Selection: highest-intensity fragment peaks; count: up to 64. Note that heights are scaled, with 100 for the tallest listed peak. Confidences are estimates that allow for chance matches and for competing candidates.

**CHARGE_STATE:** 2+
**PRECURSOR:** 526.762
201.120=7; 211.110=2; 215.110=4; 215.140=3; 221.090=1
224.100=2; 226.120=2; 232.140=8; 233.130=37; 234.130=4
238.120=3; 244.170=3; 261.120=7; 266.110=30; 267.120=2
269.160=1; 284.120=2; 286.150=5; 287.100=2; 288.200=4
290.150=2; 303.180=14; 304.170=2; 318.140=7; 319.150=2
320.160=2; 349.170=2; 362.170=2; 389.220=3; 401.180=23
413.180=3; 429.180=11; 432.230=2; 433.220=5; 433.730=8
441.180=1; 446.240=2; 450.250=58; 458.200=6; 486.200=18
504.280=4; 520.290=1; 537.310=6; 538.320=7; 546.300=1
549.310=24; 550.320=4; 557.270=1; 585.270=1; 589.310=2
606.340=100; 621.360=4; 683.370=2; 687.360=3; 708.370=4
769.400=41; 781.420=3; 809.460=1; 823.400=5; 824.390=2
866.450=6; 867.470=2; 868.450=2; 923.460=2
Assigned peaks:
232.14 y2 +GR
303.18 y3 +A
450.25 y4 +F
549.31 y5 +V
606.34 y6 +G
769.40 y7 +Y
866.45 y8 +P
433.73 y8++
923.46 y9 +G
284.12 b3 +EGP
215.11 y2-NH3
286.15 y3-NH3
433.22 y4-NH3
589.31 y6-NH3
266.11 b3-H2O
429.18 b4-H2O
486.20 b5-H2O
585.27 b6-H2O
221.09 internal YG
320.16 internal YGV
Possible peptides:
- EGPYGVFAGR | very strong, 99%
Modifications: none; Molecular formula: C48H69N13O14; Calculated mass: 1051.5087 Da; Intensity explained: 64%; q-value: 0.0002; Species: Rattus norvegicus; Peptide ends: one end was not made by the enzyme

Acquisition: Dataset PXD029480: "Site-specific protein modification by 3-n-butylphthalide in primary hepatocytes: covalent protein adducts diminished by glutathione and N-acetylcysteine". The origin of the sample is Rattus norvegicus. The proteins had been digested by trypsin. Source instrument: Q Exactive HF-X.